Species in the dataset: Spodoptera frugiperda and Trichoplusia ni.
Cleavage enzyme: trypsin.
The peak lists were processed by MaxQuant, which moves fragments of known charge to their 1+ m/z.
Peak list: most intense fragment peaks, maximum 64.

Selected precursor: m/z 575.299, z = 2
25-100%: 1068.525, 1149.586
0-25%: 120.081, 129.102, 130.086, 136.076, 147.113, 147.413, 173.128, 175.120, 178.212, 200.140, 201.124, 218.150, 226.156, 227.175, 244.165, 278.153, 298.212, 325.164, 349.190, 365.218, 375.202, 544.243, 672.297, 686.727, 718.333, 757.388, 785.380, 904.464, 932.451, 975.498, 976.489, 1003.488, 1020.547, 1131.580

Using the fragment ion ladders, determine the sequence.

The neutral mass of the precursor (m/z 575.299, 2+) is 1148.583 Da.

y series | from C-terminus | start H2O + H+ (19.018):
y1 147.113: +128.095 = K
y2 218.150: +71.037 = A
y3 365.218: +147.068 = F
y(n) 1020.547: +655.329 = a gap that this step does not resolve
The whole peptide (MH+) lies 129.04 above the last y ion, matching E

b ladder as read from the N-terminus, with a proton (1.007) as the base:
b(n) 544.243: +543.236 = a gap that this step does not resolve
b(n) 672.297: +128.054 = Q
b(n) 785.380: +113.083 = L/I
b(n) 932.451: +147.071 = F
b(n) 1003.488: +71.037 = A
From the final b ion to the whole peptide (MH+ minus water): 128.09 = K

Given the precursor mass, the b ion at 544.243 and the y ion at 1020.547 break bonds that are 414.19 apart: a gap that this step does not resolve

These singly charged ions give only part of the sequence: E{414.19}QLFAK. Any L could be I.

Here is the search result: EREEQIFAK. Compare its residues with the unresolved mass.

The gap of 414.19 is REE, calculated 414.186.
Its calculated mass is 1148.583 Da, and the precursor gives 1148.583.

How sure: high
Peak annotations: 120.08 (imm. F), 129.10 (y1-H2O), 130.09 (y1-NH3), 147.11 (y1), 200.14 (y2-H2O), 201.12 (y2-NH3), 218.15 (y2), 365.22 (y3), 544.24 (b4), 672.30 (b5), 757.39 (a6), 785.38 (b6), 932.45 (b7), 975.50 (a8), 1003.49 (b8), 1020.55 (y8), 1149.59 (prec)